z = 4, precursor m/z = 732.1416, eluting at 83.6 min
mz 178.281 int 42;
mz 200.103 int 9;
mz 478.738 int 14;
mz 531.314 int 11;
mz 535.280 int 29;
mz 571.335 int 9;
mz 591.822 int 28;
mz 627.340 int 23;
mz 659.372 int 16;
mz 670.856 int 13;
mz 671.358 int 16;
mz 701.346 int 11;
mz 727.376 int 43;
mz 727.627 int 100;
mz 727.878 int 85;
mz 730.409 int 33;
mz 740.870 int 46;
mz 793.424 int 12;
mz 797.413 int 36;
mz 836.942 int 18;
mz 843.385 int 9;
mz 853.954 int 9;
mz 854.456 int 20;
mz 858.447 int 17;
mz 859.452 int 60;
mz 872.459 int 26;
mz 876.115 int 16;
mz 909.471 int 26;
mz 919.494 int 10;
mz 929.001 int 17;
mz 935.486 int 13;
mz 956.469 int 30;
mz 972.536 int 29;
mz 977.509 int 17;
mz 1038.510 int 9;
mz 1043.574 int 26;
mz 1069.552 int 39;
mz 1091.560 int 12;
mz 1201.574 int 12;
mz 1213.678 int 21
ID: SKNETPDALLIASGSEVGLAIEAQAELAK
How sure: probable, 90%
Mods: none
Theoretical neutral mass: 2924.5342 Da
Matched intensity: 58%
Bond coverage: 13 of 28
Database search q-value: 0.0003
From protein: Transketolase (tkt, P45694)
Position in protein: 547-575
Neutral mass: 2924.537 Da
Residues the ladder does not order: S1-A8, G14-V17, G18-L19, A25-K29
Annotated peaks:
531.314  y5
659.372  y6
730.409  y7
859.452  y8
972.536  y9
1043.574  y10
1213.678  y12
793.424  y16++
836.942  y17++
872.459  y18++
929.001  y19++
843.385  b8
956.469  b9
478.738  b9++
1069.552  b10
535.280  b10++
591.822  b11++
627.340  b12++
670.856  b13++
977.509  b20++
727.878  prec-NH3++++
200.103  AQ internal
671.358  b13++ M+1

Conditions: The sample is from Bacillus subtilis subsp. subtilis str. 168. The sample: strain: 168; material: cells, soluble proteome; treatment: in-cell crosslinking with DSSO; extract: crosslinked peptides enriched by cation exchange and size exclusion chromatography. The digest was prepared with trypsin. Analysis was carried out on Orbitrap Fusion Lumos.